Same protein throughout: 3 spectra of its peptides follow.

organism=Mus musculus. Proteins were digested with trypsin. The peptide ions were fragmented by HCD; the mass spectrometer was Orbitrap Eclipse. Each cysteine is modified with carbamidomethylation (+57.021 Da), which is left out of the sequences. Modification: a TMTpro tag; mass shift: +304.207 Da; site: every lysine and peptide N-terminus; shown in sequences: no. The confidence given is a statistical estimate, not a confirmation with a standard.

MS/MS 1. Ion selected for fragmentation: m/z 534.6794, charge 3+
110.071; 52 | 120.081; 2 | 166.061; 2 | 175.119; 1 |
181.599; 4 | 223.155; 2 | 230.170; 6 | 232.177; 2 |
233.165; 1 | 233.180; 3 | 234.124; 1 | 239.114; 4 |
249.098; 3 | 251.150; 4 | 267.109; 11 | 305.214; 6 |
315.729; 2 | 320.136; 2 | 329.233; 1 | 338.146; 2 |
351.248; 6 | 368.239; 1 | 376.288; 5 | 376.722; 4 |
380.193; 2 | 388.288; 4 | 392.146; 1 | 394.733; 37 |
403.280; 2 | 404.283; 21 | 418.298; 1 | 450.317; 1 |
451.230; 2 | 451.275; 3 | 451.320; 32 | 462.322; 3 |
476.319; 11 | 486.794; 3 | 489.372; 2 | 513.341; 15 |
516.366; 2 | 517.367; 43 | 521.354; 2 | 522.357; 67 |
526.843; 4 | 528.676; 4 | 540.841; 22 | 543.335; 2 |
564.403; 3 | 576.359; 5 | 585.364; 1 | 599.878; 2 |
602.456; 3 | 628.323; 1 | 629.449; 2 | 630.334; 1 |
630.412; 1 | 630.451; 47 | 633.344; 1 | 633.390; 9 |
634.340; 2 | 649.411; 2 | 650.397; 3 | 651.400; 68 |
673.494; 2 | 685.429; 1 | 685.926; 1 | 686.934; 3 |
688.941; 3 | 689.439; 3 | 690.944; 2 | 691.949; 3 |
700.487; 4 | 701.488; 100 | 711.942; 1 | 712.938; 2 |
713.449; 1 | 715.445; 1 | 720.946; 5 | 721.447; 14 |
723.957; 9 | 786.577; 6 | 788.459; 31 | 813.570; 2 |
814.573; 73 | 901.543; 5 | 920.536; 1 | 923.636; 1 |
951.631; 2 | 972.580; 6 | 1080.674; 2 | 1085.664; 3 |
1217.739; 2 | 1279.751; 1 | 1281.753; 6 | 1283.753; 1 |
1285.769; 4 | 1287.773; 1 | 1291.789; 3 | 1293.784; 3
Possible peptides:
#1 VLIALHEAK, 0.99
Fragment ions: imm H at 110.071; int. LH-CO at 223.155; int. HE-CO at 239.114; int. HE-H2O at 249.098; int. LH at 251.150; int. HE at 267.109; whole tag at 305.214; int. HEA-H2O at 320.136; int. HEA at 338.146; a1 at 376.288; int. LHE at 380.193; y4++ at 394.733; b1 at 404.283; int. ALHE at 451.230; y5++ at 451.275; y1 at 451.320; b6++ at 476.319; y6++ at 486.794; a2 at 489.372; b2 at 517.367; y2 at 522.357; precursor-H2O+++ at 528.676; b7++ at 540.841; y7++ at 543.335; b8++ at 576.359; y8++ at 599.878; a3 at 602.456; b3 at 630.451; y3-H2O at 633.390; y3 at 651.400; a4 at 673.494; b4 at 701.488; a5 at 786.577; y4 at 788.459; b5 at 814.573; y5 at 901.543; a6 at 923.636; b6 at 951.631; y6 at 972.580; b7 at 1080.674; y7 at 1085.664

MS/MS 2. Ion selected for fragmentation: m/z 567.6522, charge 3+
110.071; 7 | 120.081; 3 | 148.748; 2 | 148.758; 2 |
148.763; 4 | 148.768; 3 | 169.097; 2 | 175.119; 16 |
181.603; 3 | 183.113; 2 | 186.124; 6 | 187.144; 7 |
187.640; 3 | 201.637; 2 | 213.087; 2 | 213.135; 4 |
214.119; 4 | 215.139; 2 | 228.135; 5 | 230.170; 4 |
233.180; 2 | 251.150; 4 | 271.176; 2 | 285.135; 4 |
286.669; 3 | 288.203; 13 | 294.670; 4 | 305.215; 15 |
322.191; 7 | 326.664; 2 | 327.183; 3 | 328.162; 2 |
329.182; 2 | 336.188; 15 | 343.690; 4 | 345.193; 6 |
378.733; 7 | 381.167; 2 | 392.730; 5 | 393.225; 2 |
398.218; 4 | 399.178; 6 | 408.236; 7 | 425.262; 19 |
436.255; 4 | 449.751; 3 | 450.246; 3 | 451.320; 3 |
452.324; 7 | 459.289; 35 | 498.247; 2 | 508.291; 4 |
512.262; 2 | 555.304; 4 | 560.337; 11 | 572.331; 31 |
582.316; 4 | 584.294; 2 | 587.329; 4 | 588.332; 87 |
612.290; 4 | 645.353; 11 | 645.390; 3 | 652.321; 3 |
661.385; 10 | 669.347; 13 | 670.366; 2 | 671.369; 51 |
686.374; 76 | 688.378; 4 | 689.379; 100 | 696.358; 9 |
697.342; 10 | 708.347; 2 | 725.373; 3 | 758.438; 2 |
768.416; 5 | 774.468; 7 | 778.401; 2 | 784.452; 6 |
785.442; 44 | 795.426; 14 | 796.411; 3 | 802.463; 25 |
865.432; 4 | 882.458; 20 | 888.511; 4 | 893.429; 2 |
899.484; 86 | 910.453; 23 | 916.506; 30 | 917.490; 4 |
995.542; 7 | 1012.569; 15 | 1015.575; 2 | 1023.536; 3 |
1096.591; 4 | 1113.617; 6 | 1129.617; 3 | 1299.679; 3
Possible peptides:
#1 PGETLNVNFHLR, 0.99
Fragment ions: imm H at 110.071; imm F at 120.081; y1 at 175.119; int. NV-CO at 186.124; int. TL-CO at 187.144; y3++ at 213.135; int. NV at 214.119; int. TL at 215.139; int. LN at 228.135; int. HL at 251.150; y2-NH3 at 271.176; int. FH at 285.135; y4++ at 286.669; y2 at 288.203; whole tag at 305.215; int. NVN at 328.162; int. TLN at 329.182; y5++ at 343.690; y6++ at 393.225; int. FHL at 398.218; int. NFH at 399.178; y3-NH3 at 408.236; y3 at 425.262; y7++ at 450.246; b2 at 459.289; int. VNFH at 498.247; int. NFHL at 512.262; y4-NH3 at 555.304; a3 at 560.337; y4 at 572.331; b3 at 588.332; a4 at 661.385; y5-NH3 at 669.347; b4-H2O at 671.369; y5 at 686.374; b4 at 689.379; y6-NH3 at 768.416; a5 at 774.468; b5-H2O at 784.452; y6 at 785.442; b5 at 802.463; y7-NH3 at 882.458; a6 at 888.511; y7 at 899.484; b6 at 916.506; y8-NH3 at 995.542; y8 at 1012.569; b7 at 1015.575; y9-NH3 at 1096.591; y9 at 1113.617; b8 at 1129.617; y11 at 1299.679

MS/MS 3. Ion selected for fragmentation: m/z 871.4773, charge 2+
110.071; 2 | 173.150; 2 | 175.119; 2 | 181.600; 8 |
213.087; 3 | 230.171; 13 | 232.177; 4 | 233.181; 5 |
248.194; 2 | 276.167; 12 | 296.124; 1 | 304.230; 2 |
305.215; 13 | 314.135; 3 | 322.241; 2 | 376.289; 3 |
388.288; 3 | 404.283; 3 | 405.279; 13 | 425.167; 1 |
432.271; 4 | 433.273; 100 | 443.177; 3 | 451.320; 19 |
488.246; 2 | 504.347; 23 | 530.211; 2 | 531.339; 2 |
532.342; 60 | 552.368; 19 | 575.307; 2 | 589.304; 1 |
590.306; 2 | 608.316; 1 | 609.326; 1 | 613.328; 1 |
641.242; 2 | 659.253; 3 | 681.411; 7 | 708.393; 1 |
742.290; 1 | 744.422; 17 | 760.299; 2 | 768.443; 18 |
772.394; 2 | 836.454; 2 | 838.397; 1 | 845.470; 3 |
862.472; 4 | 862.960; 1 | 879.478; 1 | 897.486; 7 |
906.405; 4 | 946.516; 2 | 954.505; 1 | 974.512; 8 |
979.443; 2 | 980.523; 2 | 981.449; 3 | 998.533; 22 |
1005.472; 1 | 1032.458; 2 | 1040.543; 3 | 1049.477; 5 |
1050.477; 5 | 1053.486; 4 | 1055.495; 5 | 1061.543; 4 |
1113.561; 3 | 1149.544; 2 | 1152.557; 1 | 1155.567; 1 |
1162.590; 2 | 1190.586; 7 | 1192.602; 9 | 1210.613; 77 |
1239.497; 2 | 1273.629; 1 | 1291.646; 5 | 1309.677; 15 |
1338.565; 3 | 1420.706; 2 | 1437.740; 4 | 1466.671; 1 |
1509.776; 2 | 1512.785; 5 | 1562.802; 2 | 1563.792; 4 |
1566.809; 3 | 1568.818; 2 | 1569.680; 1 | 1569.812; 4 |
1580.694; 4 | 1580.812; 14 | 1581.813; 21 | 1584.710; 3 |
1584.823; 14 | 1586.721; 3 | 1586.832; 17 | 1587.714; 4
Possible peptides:
#1 QVPDTESETK, 0.99
Fragment ions: int. PD at 213.087; int. PDT-H2O at 296.124; whole tag at 305.215; int. PDT at 314.135; a1 at 405.279; b1 at 433.273; int. PDTE at 443.177; y1 at 451.320; a2 at 504.347; int. PDTES at 530.211; b2 at 532.342; y2 at 552.368; int. PDTESE at 659.253; y3 at 681.411; b4 at 744.422; y4 at 768.443; b5 at 845.470; precursor-H2O++ at 862.472; precursor-NH3++ at 862.960; y5-H2O at 879.478; y5 at 897.486; a6 at 946.516; b6 at 974.512; y6-H2O at 980.523; y6 at 998.533; b7 at 1061.543; y7 at 1113.561; a8 at 1162.590; b8 at 1190.586; y8-H2O at 1192.602; y8 at 1210.613; b9-H2O at 1273.629; b9 at 1291.646; y9 at 1309.677

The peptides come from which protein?
Complement C3 (C3, Q2UVX4, Bos taurus).